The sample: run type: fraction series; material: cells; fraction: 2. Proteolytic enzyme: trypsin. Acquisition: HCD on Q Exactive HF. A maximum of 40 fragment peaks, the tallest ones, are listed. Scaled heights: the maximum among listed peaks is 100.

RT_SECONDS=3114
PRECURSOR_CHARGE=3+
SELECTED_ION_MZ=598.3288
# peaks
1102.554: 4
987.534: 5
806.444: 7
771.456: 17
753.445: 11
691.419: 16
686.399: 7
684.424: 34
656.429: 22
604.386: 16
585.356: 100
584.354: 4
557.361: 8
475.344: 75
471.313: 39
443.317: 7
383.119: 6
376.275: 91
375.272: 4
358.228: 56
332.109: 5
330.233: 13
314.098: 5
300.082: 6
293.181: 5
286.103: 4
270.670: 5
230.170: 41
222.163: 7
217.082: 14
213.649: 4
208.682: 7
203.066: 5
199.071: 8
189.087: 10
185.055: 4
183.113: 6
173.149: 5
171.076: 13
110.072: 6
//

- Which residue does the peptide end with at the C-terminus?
  Lysine (K)

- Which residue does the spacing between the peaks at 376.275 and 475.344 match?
  The gap equals 99.069 and corresponds to valine (V), which has a residue mass of 99.068.

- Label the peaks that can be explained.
  585.356 [b3], 376.275 [y1], 475.344 [y2], 358.228 [b1], 230.170 [intact tag], 471.313 [b2], 684.424 [b4], 656.429 [a4], 771.456 [b5], 691.419 [y4], 604.386 [y3], 217.082 [int(TD)], 330.233 [a1], 171.076 [int(ST-H2O)], 753.445 [b5-H2O], 189.087 [int(ST)], 557.361 [a3], 199.071 [int(TD-H2O)], 806.444 [y5], 443.317 [a2], 203.066 [int(DS)], 332.109 [int(TDD)], 987.534 [b7], 314.098 [int(TDD-H2O)], 1102.554 [b8], 185.055 [int(DS-H2O)]

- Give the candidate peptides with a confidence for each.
  [TMT6plex]-QINVSTDDSEVK[TMT6plex], probability 99%

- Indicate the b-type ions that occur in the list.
  b1, b2, b3, b4, b5, b7 and b8.

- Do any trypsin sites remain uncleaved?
  It has none.

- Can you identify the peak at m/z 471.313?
  At m/z 471.313: b2, corresponding to the first 2 residues (QI), charge 1+.